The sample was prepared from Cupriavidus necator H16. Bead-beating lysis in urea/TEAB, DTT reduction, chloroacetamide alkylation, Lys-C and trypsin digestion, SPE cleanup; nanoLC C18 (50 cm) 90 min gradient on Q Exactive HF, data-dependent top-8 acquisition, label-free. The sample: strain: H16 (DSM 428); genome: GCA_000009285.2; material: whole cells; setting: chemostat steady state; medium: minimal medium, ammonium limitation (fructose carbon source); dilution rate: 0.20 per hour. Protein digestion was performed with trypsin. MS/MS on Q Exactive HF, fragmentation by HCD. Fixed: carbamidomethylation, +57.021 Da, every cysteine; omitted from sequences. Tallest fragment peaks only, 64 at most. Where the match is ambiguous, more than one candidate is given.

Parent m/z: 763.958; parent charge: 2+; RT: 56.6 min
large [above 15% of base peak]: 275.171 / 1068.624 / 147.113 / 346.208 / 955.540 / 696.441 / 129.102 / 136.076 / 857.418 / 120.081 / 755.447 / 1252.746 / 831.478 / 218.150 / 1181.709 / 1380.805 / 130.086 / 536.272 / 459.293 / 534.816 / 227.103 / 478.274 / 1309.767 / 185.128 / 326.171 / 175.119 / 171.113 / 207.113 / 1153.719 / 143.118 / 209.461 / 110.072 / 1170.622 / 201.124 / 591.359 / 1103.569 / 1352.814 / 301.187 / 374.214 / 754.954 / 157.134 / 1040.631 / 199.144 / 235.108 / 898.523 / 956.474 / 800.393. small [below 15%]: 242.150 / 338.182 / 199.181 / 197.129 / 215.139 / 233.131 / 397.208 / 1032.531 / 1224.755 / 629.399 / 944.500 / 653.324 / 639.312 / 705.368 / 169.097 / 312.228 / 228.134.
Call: RVLVLDMAGLLAGAK
Certainty: very strong, 99%
Competing matches: n/a
Modifications: none; Formula: C68H123N19O18S; Calculated monoisotopic mass: 1525.9014 Da; Bond coverage: 8 of 14; Protein's organism: Cupriavidus necator; Precursor neutral mass: 1525.901 Da; Stretches of unproven order: R1-D6, M7-A8
Ion assignments:
m/z 129.102: y1-H2O
m/z 130.086: y1-NH3
m/z 143.118: int GL-CO
m/z 147.113: y1
m/z 157.134: int LA-CO
m/z 171.113: int GL
m/z 185.128: int LA
m/z 201.124: y2-NH3
m/z 218.150: y2
m/z 242.150: int AGL
m/z 275.171: y3
m/z 312.228: int VLV
m/z 346.208: y4
m/z 459.293: y5
m/z 478.274: b9^2
m/z 534.816: b10^2
m/z 591.359: b11^2
m/z 629.399: y7
m/z 696.441: b6
m/z 754.954: parent-H2O^2
m/z 755.447: parent-NH3^2
m/z 831.478: y9
m/z 898.523: b8
m/z 955.540: b9
m/z 1040.631: a10
m/z 1068.624: b10
m/z 1153.719: a11
m/z 1181.709: b11
m/z 1224.755: a12
m/z 1252.746: b12
m/z 1309.767: b13
m/z 1352.814: a14
m/z 1380.805: b14